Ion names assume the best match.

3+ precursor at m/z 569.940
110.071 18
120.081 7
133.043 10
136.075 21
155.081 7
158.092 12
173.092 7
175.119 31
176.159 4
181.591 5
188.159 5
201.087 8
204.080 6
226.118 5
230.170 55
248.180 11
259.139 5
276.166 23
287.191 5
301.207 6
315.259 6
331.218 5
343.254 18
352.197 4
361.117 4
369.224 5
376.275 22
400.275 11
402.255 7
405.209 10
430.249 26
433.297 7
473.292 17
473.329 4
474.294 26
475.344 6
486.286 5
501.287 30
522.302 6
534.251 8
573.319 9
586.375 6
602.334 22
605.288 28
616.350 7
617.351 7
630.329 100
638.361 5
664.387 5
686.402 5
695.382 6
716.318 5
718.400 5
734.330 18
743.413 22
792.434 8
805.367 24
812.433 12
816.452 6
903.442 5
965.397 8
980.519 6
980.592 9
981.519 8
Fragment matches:
m/z 175.12: y1+
m/z 276.17: y2+
m/z 405.21: y3+
m/z 534.25: y4+
m/z 605.29: y5+
m/z 734.33: y6+
m/z 805.37: y7+
m/z 965.40: y8+
m/z 301.21: b1+
m/z 430.25: b2+
m/z 501.29: b3+
m/z 630.33: b4+
m/z 743.41: b5+
m/z 903.44: b6+
m/z 158.09: y1-NH3+
m/z 259.14: y2-NH3+
m/z 716.32: y6-H2O+
m/z 402.26: a2+
m/z 473.29: a3+
m/z 602.33: a4+
m/z 173.09: internal-EA-CO
m/z 201.09: internal-EA
m/z 361.12: internal-C[Carbamidomethyl]AE
m/z 133.04: imm(C(cam))
m/z 230.17: cleaved tag
Call: [TMT6plex]-AEAELC[Carbamidomethyl]AEAEETR [0.99]
Modified residues: a TMT 6/10/11-plex tag on the N-terminus and carbamidomethylation on C6 | Formula: C66[13C]4H115N18[15N]O28S | Monoisotopic mass: 1706.7984 Da | Intensity explained: 60% | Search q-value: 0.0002 | Stretches of unproven order: none

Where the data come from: The sample was obtained from Sus scrofa domesticus. Sample conditions: material: lung tissue; tmt mix: control and hydrogen sulfide inhalation lung samples; fraction: fraction 4. Enzymatic digestion was performed using trypsin. Which instrument and fragmentation? Orbitrap Fusion Lumos and HCD.